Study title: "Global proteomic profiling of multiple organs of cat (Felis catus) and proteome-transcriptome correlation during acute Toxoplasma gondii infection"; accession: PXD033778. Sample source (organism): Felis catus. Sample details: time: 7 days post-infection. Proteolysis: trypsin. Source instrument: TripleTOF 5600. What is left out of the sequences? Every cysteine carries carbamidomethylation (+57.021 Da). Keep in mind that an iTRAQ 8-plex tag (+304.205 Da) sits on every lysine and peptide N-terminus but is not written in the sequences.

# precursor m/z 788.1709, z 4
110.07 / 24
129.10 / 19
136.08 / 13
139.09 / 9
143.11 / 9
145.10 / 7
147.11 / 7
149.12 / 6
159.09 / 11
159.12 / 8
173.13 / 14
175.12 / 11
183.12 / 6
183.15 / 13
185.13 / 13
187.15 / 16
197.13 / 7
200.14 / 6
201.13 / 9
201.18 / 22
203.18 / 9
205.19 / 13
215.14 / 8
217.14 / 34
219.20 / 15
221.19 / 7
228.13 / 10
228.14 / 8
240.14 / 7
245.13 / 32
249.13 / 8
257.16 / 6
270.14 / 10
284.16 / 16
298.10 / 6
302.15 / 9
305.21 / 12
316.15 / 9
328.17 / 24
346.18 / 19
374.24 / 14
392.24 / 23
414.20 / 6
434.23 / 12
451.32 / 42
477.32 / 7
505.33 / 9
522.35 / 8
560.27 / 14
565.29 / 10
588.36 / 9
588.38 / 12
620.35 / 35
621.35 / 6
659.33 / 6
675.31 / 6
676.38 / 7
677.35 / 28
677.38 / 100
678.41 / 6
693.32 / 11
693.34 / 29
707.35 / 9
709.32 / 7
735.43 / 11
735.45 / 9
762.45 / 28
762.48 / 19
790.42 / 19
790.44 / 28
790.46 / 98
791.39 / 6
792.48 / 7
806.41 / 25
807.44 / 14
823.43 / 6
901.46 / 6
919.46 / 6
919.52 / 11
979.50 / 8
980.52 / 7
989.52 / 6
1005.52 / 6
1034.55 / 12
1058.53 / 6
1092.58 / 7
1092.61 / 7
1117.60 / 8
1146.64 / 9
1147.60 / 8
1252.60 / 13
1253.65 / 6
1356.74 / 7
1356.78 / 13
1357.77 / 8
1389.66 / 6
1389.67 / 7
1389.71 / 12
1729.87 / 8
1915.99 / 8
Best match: SLDGIPFTVDAGGLIHCIEDFHK (0.99)
PTMs: only the fixed ones; Theoretical neutral mass: 3148.6477 Da; Share of listed intensity explained: 34%; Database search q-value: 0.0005; Protein: LIM zinc-binding domain-containing protein (LPP, A0ABI8AAJ6); Position in protein: 533-555; Protein's organism: Felis catus; Observed mass: 3148.654 Da
Peak assignments: 677.38: b4 | 790.46: b5 | 451.32: y1 | 620.35: b3 | 110.07: Imm-H | 392.24: b1 | 284.16: y4 3+ | 560.27: int. PFTVD | 588.38: y2 | 305.21: whole tag | 228.13: int. GGL | 505.33: b2 | 735.45: y3 | 316.15: int. TVD | 979.50: y5 | 1729.87: y12 | 1915.99: y14 | 1117.60: b8-H2O | 1092.61: y6 | 477.32: a2 | 1389.67: y8 | 1058.53: y16 2+